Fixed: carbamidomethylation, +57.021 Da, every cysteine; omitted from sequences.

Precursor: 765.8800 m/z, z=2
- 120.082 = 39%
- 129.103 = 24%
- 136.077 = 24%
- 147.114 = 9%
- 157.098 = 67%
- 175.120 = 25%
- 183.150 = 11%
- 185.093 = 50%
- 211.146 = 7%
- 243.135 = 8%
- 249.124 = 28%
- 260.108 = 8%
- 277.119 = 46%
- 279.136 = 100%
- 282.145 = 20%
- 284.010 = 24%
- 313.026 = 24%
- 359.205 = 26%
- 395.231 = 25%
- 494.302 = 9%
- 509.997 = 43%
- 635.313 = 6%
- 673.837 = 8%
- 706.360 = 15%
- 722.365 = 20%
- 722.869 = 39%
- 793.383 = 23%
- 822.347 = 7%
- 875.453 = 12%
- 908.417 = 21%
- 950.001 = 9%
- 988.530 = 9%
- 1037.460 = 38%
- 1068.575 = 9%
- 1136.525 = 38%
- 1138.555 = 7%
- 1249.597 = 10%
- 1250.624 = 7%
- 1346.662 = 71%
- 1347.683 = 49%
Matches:
* SPPLVEDSAFEPSR, probability 0.99
Mods: none
Molecular formula: C67H103N17O24
Error: +6.0 ppm
Backbone bonds with an ion: 11 of 13
Protein: Molybdopterin synthase catalytic subunit (MOCS2, O96007)
Position in protein: 20-33
Taxon: Homo sapiens
Ion assignments: 120.082 (imm(F)), 157.098 (a2), 175.120 (y1), 183.150 (internal PL-28), 185.093 (b2), 211.146 (internal PL), 249.124 (internal FE-28), 277.119 (internal FE), 282.145 (b3), 359.205 (y3), 395.231 (b4), 494.302 (b5), 635.313 (y5), 673.837 (y12^2+), 706.360 (y6), 722.365 (y13^2+), 793.383 (y7), 908.417 (y8), 1037.460 (y9), 1136.525 (y10), 1249.597 (y11), 1346.662 (y12)

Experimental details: The sample is from Homo sapiens. Fragmentation type: HCD.